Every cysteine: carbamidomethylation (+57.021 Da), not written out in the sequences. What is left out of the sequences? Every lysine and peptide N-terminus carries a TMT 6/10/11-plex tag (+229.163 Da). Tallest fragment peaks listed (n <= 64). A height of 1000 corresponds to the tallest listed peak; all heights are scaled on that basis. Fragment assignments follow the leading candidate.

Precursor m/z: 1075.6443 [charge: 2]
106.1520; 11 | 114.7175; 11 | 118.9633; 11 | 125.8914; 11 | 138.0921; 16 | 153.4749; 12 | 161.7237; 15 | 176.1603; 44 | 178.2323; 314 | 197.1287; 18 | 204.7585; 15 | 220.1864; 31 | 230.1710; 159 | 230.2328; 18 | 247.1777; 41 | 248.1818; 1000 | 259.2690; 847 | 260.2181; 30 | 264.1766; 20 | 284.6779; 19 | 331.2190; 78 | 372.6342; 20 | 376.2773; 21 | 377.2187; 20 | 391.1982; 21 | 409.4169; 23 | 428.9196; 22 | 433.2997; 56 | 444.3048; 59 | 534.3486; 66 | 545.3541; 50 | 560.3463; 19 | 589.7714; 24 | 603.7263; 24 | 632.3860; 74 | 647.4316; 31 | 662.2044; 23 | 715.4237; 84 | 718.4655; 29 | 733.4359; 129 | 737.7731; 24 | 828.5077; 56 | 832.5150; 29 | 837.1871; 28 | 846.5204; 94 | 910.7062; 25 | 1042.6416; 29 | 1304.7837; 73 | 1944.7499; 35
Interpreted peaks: 230.1710 cleaved tag, 733.4359 b5, 846.5204 b6, 715.4237 b5-H2O, 331.2190 b1, 632.3860 b4, 1304.7837 y10, 534.3486 y3, 444.3048 b2, 433.2997 y2, 828.5077 b6-H2O, 545.3541 b3, 647.4316 y4, 1042.6416 b8, 718.4655 y5, 832.5150 y6, 376.2773 y1, 391.1982 YLN internal
Top candidate: TLTSTLPVYLNALTGK 99%
Monoisotopic mass: 2149.2764 Da
Error: -1.1 ppm
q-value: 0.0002
Organism: Bacillus subtilis
Neutral mass: 2149.274 Da
Order taken from the database: P7-V8, Y9-L10

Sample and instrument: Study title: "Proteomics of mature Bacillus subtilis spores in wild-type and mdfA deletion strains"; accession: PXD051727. Sample from Bacillus subtilis PY79. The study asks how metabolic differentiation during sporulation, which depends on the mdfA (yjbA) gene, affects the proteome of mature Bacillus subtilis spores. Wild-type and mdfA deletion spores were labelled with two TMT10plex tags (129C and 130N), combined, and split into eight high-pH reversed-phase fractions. Sample conditions: strain: PY79; material: mature spores; extract: high pH reversed-phase peptide fraction; fraction: 8. The peptides come from proteins digested with trypsin. Instrument for these spectra: Orbitrap Fusion.